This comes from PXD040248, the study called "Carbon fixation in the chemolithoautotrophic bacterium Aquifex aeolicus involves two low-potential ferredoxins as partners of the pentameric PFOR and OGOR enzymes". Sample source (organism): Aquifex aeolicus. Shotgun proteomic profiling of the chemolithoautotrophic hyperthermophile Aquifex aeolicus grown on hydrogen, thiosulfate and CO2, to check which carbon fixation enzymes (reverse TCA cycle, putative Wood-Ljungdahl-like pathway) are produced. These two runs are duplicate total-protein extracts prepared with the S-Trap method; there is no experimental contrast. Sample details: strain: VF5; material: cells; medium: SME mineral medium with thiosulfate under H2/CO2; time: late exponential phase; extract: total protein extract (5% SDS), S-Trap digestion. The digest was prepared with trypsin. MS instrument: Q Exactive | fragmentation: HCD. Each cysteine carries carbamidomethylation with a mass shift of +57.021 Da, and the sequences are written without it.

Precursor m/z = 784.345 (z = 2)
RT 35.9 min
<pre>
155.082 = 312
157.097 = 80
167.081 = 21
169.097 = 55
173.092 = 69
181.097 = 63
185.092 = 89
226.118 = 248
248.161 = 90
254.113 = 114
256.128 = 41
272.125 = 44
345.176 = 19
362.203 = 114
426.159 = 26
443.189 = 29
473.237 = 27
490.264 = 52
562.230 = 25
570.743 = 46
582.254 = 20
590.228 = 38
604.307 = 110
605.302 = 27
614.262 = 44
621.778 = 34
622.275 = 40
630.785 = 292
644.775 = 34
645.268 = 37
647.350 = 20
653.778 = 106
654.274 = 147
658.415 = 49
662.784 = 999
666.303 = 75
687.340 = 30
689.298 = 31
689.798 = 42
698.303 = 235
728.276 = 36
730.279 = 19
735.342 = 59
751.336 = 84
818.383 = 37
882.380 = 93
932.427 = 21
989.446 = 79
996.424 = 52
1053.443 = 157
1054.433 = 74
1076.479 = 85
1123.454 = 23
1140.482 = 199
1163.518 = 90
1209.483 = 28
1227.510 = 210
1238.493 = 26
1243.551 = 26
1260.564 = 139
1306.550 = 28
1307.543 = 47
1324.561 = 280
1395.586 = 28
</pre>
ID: ATAPSSGNM(+15.99)MNQNTK, 0.60 / ATAPSSGNMM(+15.99)NQNTK, 0.40
These differ only in where the modification sits.
From protein: Outer membrane protein c (oprC, O66812)
Organism: Aquifex aeolicus
Precursor neutral mass: 1566.675 Da
Ion assignments (first sequence):
662.78	y(12)^2+
155.08	b(2)-18
630.79	y(12)-64^2+
1324.56	y(12)
226.12	b(3)-18
698.30	y(13)^2+
1227.51	y(11)
1140.48	y(10)
1053.44	y(9)
654.27	y(12)-17^2+
1260.56	y(12)-64
254.11	int PSS-18
362.20	y(3)
604.31	y(5)
653.78	y(12)-18^2+
882.38	y(7)
1163.52	y(11)-64
248.16	y(2)
185.09	int PS
1076.48	y(10)-64
157.10	int PS-28
989.45	y(9)-64
666.30	y(13)-64^2+
173.09	b(2)
735.34	y(6)
169.10	int AP
490.26	y(4)
996.42	y(8)
1307.54	y(12)-17
570.74	y(10)^2+
614.26	y(11)^2+
272.13	int PSS
689.80	y(13)-18^2+ M+1
256.13	int APS
590.23	int PSSGNM(+15.99)
818.38	y(7)-64
689.30	y(13)-18^2+
443.19	int PSSGN
1306.55	y(12)-18
473.24	y(4)-17
562.23	y(10)-17^2+
1123.45	y(10)-17
932.43	y(8)-64
167.08	int PS-18
345.18	y(3)-17